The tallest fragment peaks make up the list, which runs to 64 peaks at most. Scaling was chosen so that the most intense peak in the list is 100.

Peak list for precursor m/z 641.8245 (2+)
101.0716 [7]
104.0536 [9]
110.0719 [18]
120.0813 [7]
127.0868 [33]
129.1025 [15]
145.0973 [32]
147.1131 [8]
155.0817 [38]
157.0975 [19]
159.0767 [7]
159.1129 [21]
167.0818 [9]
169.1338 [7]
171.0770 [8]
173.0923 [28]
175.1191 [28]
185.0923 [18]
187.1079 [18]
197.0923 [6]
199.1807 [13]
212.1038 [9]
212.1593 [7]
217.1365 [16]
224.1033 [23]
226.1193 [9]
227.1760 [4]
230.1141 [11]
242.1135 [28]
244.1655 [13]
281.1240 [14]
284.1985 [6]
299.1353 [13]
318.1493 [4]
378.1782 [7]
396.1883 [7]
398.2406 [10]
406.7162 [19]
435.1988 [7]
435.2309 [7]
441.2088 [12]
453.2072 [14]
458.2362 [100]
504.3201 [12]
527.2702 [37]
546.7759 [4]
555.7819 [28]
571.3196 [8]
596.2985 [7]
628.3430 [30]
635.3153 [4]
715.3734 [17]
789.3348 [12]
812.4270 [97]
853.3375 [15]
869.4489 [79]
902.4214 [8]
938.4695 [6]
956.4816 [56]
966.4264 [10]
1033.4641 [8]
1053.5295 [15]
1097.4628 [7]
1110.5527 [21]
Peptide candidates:
* TAGPSGPSGLPGER: 0.99
Mods: none | Molecular formula: C53H87N17O20 | Theoretical neutral mass: 1281.6313 Da | Precursor error: +2.4 ppm | Explained intensity: 70% | Bonds covered: 10 of 13 | From protein: Collagen alpha-2(I) chain (COL1A2, P08123) | Protein's organism: Homo sapiens | Measured neutral mass: 1281.634 Da | Specificity: one end was not made by the enzyme
Fragment annotation:
| m/z | ion |
|---|---|
| 175.1191 | y1 |
| 458.2362 | y4 |
| 571.3196 | y5 |
| 628.3430 | y6 |
| 715.3734 | y7 |
| 812.4270 | y8 |
| 406.7162 | y8 2+ |
| 869.4489 | y9 |
| 435.2309 | y9 2+ |
| 956.4816 | y10 |
| 1053.5295 | y11 |
| 527.2702 | y11 2+ |
| 1110.5527 | y12 |
| 555.7819 | y12 2+ |
| 173.0923 | b2 |
| 230.1141 | b3 |
| 441.2088 | y4-NH3 |
| 938.4695 | y10-H2O |
| 546.7759 | y12-H2O 2+ |
| 155.0817 | b2-H2O |
| 212.1038 | b3-H2O |
| 396.1883 | b5-H2O |
| 453.2072 | b6-H2O |
| 145.0973 | a2 |
| 157.0975 | internal PS-CO |
| 167.0818 | internal PS-H2O |
| 185.0923 | internal PS |
| 224.1033 | internal GPS-H2O |
| 226.1193 | internal AGP |
| 242.1135 | internal GPS |
| 299.1353 | internal GPSG |

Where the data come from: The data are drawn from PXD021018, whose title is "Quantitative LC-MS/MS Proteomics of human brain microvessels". The origin of the sample is Homo sapiens. Enzyme: trypsin. MS/MS on Q Exactive HF, fragmentation by HCD.